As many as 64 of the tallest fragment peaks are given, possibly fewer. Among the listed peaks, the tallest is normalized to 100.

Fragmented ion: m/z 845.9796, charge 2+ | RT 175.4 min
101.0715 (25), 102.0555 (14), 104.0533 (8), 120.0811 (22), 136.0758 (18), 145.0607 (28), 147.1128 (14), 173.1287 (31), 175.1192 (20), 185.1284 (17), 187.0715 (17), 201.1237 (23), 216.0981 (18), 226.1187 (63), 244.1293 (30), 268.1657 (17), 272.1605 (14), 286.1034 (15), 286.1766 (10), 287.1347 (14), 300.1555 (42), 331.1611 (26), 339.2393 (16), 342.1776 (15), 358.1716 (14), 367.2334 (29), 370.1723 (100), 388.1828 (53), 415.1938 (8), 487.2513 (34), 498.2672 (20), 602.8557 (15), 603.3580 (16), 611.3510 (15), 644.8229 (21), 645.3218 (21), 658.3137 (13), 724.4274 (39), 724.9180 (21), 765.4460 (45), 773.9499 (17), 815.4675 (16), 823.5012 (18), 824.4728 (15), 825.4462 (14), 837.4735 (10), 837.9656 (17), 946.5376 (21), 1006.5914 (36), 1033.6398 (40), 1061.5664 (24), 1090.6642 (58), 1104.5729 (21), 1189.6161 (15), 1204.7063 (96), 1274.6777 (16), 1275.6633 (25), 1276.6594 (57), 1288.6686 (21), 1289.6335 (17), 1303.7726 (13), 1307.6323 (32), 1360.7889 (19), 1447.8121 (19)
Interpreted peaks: b1 145.0607; y1 147.1128; b2-H2O 226.1187; b2 244.1293; int(GPL) 268.1657; b3 331.1611; int(SGVN) 358.1716; int(GPLV) 367.2334; b4-H2O 370.1723; b4 388.1828; b5 487.2513; y4 498.2672; y11++ 602.8557; y11++ iso1 603.3580; y5 611.3510; b7 658.3137; y15++ 773.9499; y7 823.5012; y9 1033.6398; y10 1090.6642; y11 1204.7063; y12 1303.7726; y13 1360.7889
Likeliest peptide: [Carbamyl]-TVSGVNGPLVILDHVK
Estimated probability: 99%
Formula: C75H127N21O23
Calculated mass: 1689.9414 Da
Error: +1.9 ppm
Organism: Homo sapiens
Order not shown by the fragments: P8-L9, V10-I11, D13-V15

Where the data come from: Biological source: Homo sapiens. Conditions of this sample: material: cells; strain: 143B.TK- and its rho0 derivative (mixed); method: SILAC labelling, Q Exactive; silac mix: rho0 cells versus parental 143B.TK- cells. Digested with trypsin. Fragmentation was carried out by HCD.